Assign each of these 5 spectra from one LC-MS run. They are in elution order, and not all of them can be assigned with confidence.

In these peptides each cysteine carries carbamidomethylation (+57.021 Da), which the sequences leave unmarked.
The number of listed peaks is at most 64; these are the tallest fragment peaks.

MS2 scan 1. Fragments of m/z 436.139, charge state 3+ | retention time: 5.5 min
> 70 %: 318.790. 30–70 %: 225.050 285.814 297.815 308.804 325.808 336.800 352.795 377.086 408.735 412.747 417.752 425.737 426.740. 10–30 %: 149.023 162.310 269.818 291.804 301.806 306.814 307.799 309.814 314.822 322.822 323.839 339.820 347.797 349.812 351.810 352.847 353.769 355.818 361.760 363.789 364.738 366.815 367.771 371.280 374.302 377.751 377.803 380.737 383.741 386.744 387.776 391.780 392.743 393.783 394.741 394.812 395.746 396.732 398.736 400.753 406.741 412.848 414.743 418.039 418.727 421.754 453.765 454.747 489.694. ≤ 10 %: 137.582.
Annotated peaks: none
ID: unknown
Neutral mass: 1305.395 Da

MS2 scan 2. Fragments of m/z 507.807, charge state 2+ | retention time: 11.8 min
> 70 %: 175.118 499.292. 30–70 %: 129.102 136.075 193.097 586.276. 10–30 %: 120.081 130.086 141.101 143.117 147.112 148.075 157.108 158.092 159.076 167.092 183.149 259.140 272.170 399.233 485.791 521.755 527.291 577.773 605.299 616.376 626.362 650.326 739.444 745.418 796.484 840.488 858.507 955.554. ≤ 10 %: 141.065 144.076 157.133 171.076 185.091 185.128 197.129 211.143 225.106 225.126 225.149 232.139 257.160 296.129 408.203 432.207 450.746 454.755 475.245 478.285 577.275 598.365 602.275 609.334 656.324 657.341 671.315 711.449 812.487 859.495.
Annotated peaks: 157.11 is y1-H2O, 158.09 is y1-NH3, 175.12 is y1, 259.14 is y2-NH3, 399.23 is b3, 499.29 is precursor-NH3^2, 527.29 is b4, 598.37 is y5-H2O, 609.33 is b5-NH3, 616.38 is y5, 626.36 is b5, 711.45 is a6, 739.44 is b6, 745.42 is y6, 840.49 is b7, 858.51 is y7
ID: RIEQVITR [high]
Formula: C43H79N15O13
Monoisotopic mass: 1013.5982 Da
Share of listed intensity explained: 40%
Backbone bonds with an ion: 7 of 7
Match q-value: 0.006
Neutral mass: 1013.599 Da

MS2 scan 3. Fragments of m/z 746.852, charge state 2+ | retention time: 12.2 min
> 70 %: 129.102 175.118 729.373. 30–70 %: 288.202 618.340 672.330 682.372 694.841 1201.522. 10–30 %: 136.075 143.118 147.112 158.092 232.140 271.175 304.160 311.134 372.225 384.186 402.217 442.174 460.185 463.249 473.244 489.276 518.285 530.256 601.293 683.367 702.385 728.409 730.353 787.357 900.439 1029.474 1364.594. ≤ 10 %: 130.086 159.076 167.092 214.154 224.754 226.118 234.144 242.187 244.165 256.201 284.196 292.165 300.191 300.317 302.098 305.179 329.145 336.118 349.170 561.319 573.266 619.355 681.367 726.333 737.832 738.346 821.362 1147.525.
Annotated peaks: none
ID: unidentified
Neutral mass: 1491.689 Da

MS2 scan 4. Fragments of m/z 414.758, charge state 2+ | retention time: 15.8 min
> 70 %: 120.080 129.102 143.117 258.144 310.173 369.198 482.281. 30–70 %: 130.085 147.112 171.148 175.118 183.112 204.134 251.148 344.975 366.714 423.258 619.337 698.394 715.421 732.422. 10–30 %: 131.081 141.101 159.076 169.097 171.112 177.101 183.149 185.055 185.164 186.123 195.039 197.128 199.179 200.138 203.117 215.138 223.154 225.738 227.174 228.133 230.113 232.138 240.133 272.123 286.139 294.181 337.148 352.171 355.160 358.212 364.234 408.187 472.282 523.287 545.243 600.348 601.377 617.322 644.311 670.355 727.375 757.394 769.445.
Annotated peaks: none
ID: unknown
Neutral mass: 827.501 Da

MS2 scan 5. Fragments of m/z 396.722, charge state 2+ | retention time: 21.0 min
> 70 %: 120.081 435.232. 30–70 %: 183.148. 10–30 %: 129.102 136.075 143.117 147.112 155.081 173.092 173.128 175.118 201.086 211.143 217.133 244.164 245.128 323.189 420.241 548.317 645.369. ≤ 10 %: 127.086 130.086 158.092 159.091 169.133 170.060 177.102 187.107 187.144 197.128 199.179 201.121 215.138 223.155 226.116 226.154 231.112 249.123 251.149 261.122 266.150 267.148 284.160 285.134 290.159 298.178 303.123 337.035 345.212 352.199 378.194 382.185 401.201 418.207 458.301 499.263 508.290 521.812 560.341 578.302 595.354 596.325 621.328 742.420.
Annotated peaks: none
ID: no reliable match
Neutral mass: 791.429 Da

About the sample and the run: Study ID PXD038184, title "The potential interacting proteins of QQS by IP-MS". Derived from Arabidopsis thaliana. The sample: material: anthers; time: flower stage 12-15; extract: immunoprecipitate. The protein sample was treated with trypsin for digestion. Data were collected with HCD fragmentation on LTQ.